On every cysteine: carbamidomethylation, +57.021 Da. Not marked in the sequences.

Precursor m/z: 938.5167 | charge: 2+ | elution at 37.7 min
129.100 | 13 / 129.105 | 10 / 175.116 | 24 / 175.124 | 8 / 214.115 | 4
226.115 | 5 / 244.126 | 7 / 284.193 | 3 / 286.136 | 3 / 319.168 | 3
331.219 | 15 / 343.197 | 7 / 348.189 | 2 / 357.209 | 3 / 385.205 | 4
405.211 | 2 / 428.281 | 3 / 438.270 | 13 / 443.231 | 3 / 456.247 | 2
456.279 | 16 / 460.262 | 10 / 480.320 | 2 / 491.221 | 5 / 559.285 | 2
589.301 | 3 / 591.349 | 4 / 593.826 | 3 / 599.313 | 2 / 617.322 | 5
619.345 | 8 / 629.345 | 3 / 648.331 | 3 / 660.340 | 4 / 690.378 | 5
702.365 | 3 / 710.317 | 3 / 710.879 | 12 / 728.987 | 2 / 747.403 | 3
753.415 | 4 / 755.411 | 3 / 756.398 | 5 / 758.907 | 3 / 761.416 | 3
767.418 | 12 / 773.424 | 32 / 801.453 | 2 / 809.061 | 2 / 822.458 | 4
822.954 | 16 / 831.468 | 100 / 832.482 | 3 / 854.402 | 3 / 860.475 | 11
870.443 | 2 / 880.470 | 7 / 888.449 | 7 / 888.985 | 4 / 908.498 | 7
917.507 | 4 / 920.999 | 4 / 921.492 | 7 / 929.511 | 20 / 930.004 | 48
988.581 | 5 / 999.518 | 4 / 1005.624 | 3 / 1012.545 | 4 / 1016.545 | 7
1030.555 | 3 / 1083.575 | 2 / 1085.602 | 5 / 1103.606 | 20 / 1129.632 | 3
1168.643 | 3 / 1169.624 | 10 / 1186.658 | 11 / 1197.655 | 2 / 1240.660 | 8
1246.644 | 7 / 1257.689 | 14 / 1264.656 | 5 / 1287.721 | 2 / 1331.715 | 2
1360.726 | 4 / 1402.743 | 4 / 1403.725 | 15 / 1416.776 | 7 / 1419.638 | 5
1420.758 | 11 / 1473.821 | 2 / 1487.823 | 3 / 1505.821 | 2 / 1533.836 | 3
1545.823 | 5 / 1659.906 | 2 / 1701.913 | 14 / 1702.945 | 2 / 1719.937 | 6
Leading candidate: VDKLYAGLKDLAEERR - 99%
PTMs: none; Theoretical neutral mass: 1875.0214 Da; Precursor mass error: -1.4 ppm; Protein match: Spectrin beta chain, non-erythrocytic 1 (SPTBN1, Q01082); Taxon: Homo sapiens; Order not fixed by the main ion series: none
Peak identities:
175.116	y1
331.219	y2
460.262	y3
589.301	y4
660.340	y5
773.424	y6
888.449	y7
1016.545	y8
1129.632	y9
1186.658	y10
593.826	y10++
1257.689	y11
629.345	y11++
1420.758	y12
710.879	y12++
1533.836	y13
767.418	y13++
831.468	y14++
888.985	y15++
343.197	b3
456.279	b4
619.345	b5
690.378	b6
747.403	b7
860.475	b8
988.581	b9
1103.606	b10
1287.721	b12
1416.776	b13
1545.823	b14
1701.913	b15
443.231	y3-NH3
755.411	y6-H2O
756.398	y6-NH3
870.443	y7-H2O
999.518	y8-NH3
1168.643	y10-H2O
1169.624	y10-NH3
1240.660	y11-NH3
1402.743	y12-H2O
1403.725	y12-NH3
702.365	y12-NH3++
758.907	y13-NH3++
822.458	y14-H2O++
822.954	y14-NH3++
880.470	y15-NH3++
438.270	b4-H2O
1085.602	b10-H2O
591.349	a5
929.511	parent-H2O++
930.004	parent-NH3++
348.189	internal LYA
357.209	internal DKL
405.211	internal LYAG

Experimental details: Source species: Homo sapiens. Experimental condition: clinical group: histologically normal; time: fetal; material: testis; extract: basic reversed-phase peptide fractionation; method: basic reversed-phase fractionation, LTQ Orbitrap Elite; fraction: 11. Proteolysis: trypsin. Fragmented using HCD.